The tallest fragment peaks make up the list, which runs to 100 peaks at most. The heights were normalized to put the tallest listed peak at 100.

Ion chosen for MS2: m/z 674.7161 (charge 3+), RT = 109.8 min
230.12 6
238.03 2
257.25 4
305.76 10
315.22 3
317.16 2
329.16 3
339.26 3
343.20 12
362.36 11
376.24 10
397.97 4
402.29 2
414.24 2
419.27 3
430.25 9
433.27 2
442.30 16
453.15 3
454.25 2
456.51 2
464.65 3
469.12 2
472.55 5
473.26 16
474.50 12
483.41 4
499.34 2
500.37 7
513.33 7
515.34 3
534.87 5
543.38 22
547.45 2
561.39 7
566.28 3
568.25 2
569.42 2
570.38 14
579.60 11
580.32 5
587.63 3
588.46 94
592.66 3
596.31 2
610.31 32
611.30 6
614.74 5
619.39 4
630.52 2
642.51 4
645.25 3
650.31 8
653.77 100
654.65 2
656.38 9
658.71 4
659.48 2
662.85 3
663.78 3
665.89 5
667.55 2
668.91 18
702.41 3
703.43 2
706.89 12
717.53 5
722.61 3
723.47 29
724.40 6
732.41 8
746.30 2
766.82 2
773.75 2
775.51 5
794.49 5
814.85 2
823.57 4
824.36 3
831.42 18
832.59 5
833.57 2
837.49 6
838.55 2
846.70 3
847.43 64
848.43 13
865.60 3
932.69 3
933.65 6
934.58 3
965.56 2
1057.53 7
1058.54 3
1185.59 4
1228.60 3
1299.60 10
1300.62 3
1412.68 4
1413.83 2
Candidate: (+229.16)-MLDLEPASAAAPLHK(+229.16)
Confidence: weak
Alternative assignments: (+229.16)-MLDLEPASAAALPHK(+229.16), very weak
These differ by one swap of neighbours.
Measured neutral mass: 2021.126 Da
Peak labels under the best match: y4++ at 362.36; y1+ at 376.24; b7++ at 500.37; y2+ at 513.33; a3+ at 561.39; b9-H2O++ at 570.38; b9++ at 579.60; b11++ at 650.31; precursor-H2O+++ at 668.91; b4+ at 702.41; y12++ at 717.53; y4+ at 723.47; y4+ isotope at 724.40; y5+ at 794.49; b5+ or y14++ at 831.42; y6-H2O+ at 847.43; y6-H2O+ isotope at 848.43; y6+ at 865.60; b10+ at 1228.60; b11+ at 1299.60; b11+ isotope at 1300.62

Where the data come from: The material is from Homo sapiens. Proteins were digested with trypsin. Note that the data were acquired on Orbitrap Fusion with CID fragmentation. Fragments were measured at unit resolution, so match them within 0.5 m/z.